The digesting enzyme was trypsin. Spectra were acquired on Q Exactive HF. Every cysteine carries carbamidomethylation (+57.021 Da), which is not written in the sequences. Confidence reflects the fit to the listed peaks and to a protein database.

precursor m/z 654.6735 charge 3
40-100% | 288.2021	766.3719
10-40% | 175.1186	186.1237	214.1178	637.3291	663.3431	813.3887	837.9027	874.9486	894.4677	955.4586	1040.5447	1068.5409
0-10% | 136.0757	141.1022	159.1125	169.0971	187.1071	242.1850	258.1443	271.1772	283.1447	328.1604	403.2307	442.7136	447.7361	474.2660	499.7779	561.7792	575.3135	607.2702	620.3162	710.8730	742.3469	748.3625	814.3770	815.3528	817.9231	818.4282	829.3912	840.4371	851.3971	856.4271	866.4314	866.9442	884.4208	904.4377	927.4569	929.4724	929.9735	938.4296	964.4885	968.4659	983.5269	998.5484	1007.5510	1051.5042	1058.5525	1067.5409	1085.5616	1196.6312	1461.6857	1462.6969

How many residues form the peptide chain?
The peptide has 17 residues.

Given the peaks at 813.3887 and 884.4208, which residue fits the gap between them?
It works out to 71.0321, which fits alanine (A) (residue mass 71.0371).

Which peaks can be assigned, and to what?
immonium Y = 136.08, y1 = 175.12, a2 = 186.12, b2 = 214.12, int. IK = 242.19, int. KE = 258.14, y2-NH3 = 271.18, y2 = 288.20, b3 = 328.16, y3 = 403.23, b8++ = 442.71, y7++ = 447.74, y4 = 474.27, y10++ = 575.31, y5 = 637.33, b12++ = 663.34, y12++ = 710.87, y6-H2O = 748.36, y6 = 766.37, b7 = 813.39, y14++ = 817.92, y14++ isotope = 818.43, b15-NH3++ = 829.39, b15++ = 837.90, a8 = 856.43, y15-NH3++ = 866.43, y15++ = 874.95, b8 = 884.42, y7 = 894.47, a9 = 927.46, b9-NH3 = 938.43, b9 = 955.46, y8 = 1007.55, a10 = 1040.54, b10 = 1068.54, b11 = 1196.63

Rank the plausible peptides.
1. NVNVDRDAAIKEYADLR (very high, 99%)